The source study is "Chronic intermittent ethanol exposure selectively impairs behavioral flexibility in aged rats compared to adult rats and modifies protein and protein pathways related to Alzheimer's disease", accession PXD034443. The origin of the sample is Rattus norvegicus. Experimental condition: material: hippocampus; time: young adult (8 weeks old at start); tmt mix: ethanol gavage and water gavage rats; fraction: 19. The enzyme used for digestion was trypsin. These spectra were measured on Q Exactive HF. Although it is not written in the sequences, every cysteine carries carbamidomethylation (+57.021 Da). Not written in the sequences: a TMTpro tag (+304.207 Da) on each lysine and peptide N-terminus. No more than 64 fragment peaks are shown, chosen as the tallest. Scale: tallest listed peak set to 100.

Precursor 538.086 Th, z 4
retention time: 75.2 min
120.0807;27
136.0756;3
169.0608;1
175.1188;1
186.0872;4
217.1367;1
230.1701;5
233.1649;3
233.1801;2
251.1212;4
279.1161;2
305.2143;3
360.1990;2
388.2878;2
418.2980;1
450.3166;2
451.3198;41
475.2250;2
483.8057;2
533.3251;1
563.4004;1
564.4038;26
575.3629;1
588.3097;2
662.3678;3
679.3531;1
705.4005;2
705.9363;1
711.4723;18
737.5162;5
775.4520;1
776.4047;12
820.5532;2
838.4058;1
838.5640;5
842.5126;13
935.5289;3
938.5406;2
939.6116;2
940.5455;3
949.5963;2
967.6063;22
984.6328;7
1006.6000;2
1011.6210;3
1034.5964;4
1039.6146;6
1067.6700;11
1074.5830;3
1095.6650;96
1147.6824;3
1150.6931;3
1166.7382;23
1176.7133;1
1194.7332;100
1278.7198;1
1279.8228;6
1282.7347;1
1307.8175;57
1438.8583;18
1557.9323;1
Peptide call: KTEQVIMFLK
ID confidence: near certain
Mods: only the fixed ones
Formula: C81[13C]21H172N16[15N]6O24S
Calculated mass: 2148.3162 Da
Explained intensity: 83%
Bond coverage: 9 of 9
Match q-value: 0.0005
Source protein: Protein phosphatase 6, regulatory subunit 2 (Ppp6r2, A0A0G2JV49)
Position in protein: 135-144
Neutral mass: 2148.315 Da
Peak identities: 1194.7332 b5, 1095.6650 b4, 1307.8175 b6, 451.3198 y1, 120.0807 imm(F), 564.4038 y2, 1166.7382 a5, 967.6063 b3, 711.4723 y3, 1438.8583 b7, 842.5126 y4, 1067.6700 a4, 1279.8228 a6, 737.5162 b1, 838.5640 b2, 251.1212 MF-CO internal, 305.2143 whole tag, 939.6116 a3, 949.5963 b3-H2O, 279.1161 MF internal, 820.5532 b2-H2O, 1176.7133 b5-H2O
Likely interfering peptide: LEDLSYLDGQR (3+), giving 175.1188 y1, 360.1990 y3, 475.2250 y4, 588.3097 y5, 662.3678 b3, 775.4520 b4, 838.4058 y7